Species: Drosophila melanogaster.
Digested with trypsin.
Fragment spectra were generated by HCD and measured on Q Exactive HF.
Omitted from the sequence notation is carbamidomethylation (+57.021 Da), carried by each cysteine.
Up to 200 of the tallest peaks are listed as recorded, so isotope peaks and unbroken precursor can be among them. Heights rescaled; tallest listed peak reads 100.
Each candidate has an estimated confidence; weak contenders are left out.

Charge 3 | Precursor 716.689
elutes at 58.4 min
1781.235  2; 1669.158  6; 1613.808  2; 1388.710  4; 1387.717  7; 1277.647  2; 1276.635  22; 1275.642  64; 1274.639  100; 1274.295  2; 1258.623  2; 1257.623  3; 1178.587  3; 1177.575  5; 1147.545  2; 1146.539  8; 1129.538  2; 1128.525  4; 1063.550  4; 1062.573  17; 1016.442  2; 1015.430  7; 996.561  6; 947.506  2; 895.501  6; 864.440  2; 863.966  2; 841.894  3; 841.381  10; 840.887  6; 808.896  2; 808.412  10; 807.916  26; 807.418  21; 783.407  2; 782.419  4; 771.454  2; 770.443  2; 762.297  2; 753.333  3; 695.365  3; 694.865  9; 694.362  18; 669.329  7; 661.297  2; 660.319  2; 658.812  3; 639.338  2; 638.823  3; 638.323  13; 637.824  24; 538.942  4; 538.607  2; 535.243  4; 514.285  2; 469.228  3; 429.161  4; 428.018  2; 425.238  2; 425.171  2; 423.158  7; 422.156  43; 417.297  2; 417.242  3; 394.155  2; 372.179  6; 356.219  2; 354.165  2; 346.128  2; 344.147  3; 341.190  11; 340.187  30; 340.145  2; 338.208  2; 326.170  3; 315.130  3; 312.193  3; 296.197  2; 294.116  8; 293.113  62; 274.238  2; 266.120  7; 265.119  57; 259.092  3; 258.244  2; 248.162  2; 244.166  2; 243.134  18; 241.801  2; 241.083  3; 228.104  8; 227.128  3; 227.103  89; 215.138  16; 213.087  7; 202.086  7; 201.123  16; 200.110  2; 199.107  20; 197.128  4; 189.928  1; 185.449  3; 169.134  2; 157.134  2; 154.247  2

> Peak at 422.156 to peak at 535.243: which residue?
The difference is 113.087, which corresponds to leucine or isoleucine (L/I), residue mass 113.084.

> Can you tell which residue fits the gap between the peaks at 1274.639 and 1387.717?
The spacing of 113.078 matches leucine or isoleucine (L/I), whose residue mass is 113.084.

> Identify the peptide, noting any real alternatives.
- YEELPEIPDYERPQLEK | confident

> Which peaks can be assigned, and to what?
mz,ion
1274.639,y10
227.103,internal PE
1275.642,y10 M+1
293.113,b2
265.119,a2
422.156,b3
340.187,internal ELP
807.916,y13^2+ M+1
637.824,y10^2+
1276.635,y10 M+2
807.418,y13^2+
199.107,internal PE-CO
694.362,y11^2+
243.134,internal EL
1062.573,y8
215.138,internal EL-CO
638.323,y10^2+ M+1
341.190,internal ELP M+1
808.412,y13^2+ M+2
694.865,y11^2+ M+1
228.104,internal PE M+1
294.116,b2 M+1
213.087,internal PD
423.158,b3 M+1
266.120,a2 M+1
1387.717,y11
372.179,internal EEL
1177.575,y9
535.243,b4
1388.710,y11 M+1
695.365,y11^2+ M+2
1257.623,y10-NH3
638.823,y10^2+ M+2
259.092,internal EE
469.228,internal EELP
1178.587,y9 M+1
241.083,internal EE-H2O
326.170,internal IPD
1258.623,y10-NH3 M+1
661.297,internal PDYER
200.110,internal PE-CO M+1
1613.808,y13
1277.647,y10 M+3
770.443,y6
354.165,internal EEL-H2O
863.966,y14^2+
394.155,a3

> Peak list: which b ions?
b2, b3 and b4.

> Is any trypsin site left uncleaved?
No.